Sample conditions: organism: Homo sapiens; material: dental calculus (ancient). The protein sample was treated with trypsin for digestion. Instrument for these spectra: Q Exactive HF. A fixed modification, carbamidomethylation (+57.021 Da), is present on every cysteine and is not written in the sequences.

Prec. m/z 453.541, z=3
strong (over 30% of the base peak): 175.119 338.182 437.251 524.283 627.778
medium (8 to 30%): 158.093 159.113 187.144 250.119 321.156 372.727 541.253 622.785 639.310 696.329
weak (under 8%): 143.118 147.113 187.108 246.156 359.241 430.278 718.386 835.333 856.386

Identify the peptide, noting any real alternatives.
NYRNDGDSVYR 99%

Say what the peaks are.
mz,ion
175.119,y1
338.182,y2
437.251,y3
524.283,y4
639.310,y5
696.329,y6
541.253,y9²⁺
622.785,y10²⁺
835.333,b7
158.093,y1-NH3
321.156,y2-NH3
250.119,a2
159.113,int(SV-CO)
187.108,int(SV)

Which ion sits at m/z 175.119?
The annotation at m/z 175.119 is y1, which stands for the last residue (R), charge 1+.

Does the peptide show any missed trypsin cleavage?
1 in total, after R3.

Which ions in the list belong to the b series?
b7.